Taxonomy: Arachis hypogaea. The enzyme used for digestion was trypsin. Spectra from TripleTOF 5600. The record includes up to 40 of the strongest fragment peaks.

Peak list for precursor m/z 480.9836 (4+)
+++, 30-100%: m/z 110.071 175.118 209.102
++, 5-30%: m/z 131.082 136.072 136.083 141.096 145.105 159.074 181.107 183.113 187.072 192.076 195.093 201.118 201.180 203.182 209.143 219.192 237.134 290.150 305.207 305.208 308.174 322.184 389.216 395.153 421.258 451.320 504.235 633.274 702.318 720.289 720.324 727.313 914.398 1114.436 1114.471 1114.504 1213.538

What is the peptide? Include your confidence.
  TGEVIAHVAEGHSEDVDR - 0.99

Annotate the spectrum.
175.118  y1
290.150  y2
389.216  y3
504.235  y4
633.274  y5
720.324  y6
914.398  y8
1114.471  y10
1213.538  y11
159.074  b2
702.318  y6-18
131.082  a2
181.107  internal AH-28
187.072  internal GE
209.102  internal AH
237.134  internal HV
322.184  internal IAH
110.071  immonium H

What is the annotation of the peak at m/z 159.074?
The peak at m/z 159.074 is the ion b2, which here means the first 2 residues (TG), charge 1+.